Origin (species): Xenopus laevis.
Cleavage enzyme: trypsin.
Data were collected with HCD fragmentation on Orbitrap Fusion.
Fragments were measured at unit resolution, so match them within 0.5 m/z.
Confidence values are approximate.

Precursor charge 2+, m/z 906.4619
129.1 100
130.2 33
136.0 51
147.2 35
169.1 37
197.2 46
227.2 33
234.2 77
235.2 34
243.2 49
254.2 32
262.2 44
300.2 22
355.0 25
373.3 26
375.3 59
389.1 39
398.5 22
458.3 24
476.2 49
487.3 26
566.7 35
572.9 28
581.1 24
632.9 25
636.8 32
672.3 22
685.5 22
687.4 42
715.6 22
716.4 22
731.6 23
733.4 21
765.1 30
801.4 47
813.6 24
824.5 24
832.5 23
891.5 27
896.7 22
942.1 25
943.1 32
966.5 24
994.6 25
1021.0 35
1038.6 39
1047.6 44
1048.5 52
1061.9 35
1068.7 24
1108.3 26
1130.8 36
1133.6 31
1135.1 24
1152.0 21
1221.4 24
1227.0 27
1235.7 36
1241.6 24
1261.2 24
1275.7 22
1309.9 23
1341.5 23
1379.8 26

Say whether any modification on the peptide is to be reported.
Negative.

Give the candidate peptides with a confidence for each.
NFIENFSNISGISLEK - confident, 99%

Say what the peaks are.
147.2 y(1); 476.2 y(4); 733.4 y(7); 1047.6 y(10); 262.2 b(2); 375.3 b(3); 966.5 b(8); 129.1 y(1)-H2O; 458.3 y(4)-H2O; 716.4 y(7)-NH3; 487.3 b(4)-NH3; 234.2 a(2); 824.5 a(7)

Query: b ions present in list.
b2, b3 and b8.